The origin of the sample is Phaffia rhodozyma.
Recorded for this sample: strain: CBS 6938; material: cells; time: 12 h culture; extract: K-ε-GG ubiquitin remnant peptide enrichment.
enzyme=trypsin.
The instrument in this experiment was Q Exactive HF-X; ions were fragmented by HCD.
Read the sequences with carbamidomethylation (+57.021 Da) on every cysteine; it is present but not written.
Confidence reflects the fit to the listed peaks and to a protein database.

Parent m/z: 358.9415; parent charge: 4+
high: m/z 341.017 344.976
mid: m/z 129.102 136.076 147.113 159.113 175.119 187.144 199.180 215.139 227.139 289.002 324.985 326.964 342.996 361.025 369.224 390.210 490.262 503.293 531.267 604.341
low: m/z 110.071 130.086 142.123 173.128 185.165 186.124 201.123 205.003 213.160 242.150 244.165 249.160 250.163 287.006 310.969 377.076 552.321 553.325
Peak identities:
110.071: imm H
159.113: a2
175.119: y1
369.224: y3
531.267: y9(2+)
Candidate sequences:
  SVGKPGQWSHPPR (90%)
Mods: none | Formula: C64H97N21O17 | Calculated monoisotopic mass: 1431.7371 Da | Matched intensity: 10% | Backbone bonds with an ion: 3 of 12 | Protein: Cytochrome oxidase assembly protein 1 (A0A0F7SQP2) | Position in protein: 62-74 | Species: Phaffia rhodozyma | Order not fixed by the main ion series: S1-K4, P5-H10